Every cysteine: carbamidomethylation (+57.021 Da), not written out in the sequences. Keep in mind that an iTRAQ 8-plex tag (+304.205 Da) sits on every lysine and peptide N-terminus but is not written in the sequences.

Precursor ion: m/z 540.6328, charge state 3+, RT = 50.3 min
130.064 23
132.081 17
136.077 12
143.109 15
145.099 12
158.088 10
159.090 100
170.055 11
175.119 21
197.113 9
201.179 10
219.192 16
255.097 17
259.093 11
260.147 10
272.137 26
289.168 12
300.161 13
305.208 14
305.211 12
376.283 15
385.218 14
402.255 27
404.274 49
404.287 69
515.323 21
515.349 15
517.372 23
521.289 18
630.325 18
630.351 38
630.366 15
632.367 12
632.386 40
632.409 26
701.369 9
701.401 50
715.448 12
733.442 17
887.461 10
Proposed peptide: VIN(+0.98)TWADIINR
Certainty: 0.99
PTMs: deamidation on N3; Calculated mass: 1618.8986 Da; Precursor error: -13.6 ppm; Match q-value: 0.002; Order not fixed by the main ion series: none
Peak labels: 158.088 -> y1-NH3, 159.090 -> W immonium, 175.119 -> y1, 272.137 -> y2-NH3, 289.168 -> y2, 300.161 -> internal ADI, 305.211 -> intact tag, 376.283 -> a1, 385.218 -> y3-NH3, 402.255 -> y3, 404.287 -> b1, 515.323 -> y4, 517.372 -> b2, 630.351 -> y5, 632.386 -> b3, 701.401 -> y6, 715.448 -> b4-H2O, 733.442 -> b4, 887.461 -> y7

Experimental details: Material from Arachis hypogaea was analysed. Conditions of this sample: run type: fraction series; material: shell; extract: high-pH reversed-phase peptide fraction; itraq channels: mixed treatment conditions. The protease used was trypsin. The measurements were made on TripleTOF 5600.